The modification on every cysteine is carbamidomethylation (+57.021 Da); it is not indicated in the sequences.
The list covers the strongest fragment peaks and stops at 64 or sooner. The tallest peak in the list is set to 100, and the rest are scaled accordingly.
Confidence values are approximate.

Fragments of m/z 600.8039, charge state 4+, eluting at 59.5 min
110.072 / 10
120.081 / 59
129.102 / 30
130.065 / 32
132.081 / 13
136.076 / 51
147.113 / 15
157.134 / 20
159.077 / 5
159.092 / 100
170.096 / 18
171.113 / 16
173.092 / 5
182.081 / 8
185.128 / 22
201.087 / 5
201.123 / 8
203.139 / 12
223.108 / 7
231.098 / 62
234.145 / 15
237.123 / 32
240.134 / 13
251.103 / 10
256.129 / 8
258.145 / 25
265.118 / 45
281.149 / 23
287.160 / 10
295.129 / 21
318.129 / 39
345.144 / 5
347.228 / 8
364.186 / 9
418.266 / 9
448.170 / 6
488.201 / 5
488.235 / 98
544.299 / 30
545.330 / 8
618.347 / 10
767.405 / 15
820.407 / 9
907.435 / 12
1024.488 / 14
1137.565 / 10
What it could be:
- LAVTTHGSPCLVWASSDAEALSK (confident, 99%)
PTMs: only the fixed ones
Formula: C104H166N28O35S
Theoretical neutral mass: 2399.1791 Da
Share of listed intensity explained: 31%
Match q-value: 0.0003
Protein match: Prothrombin (F2, F7BFJ1)
Residues: 225-247
Protein's organism: Equus caballus
Observed mass: 2399.186 Da
Fragment annotation: 110.072 is imm H, 129.102 is y1-H2O, 147.113 is y1, 157.134 is a2, 159.092 is imm W, 185.128 is b2, 201.123 is y4-NH3 2+, 234.145 is y2, 347.228 is y3, 418.266 is y4, 618.347 is y6, 767.405 is b8, 820.407 is y8, 907.435 is y9, 1024.488 is b10, 1137.565 is b11

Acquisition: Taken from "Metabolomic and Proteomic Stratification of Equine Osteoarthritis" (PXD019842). The biological material was derived from Equus caballus. Sample conditions: material: synovial fluid; extract: ProteoMiner depleted. The proteins had been digested by trypsin. Data acquired on Q Exactive.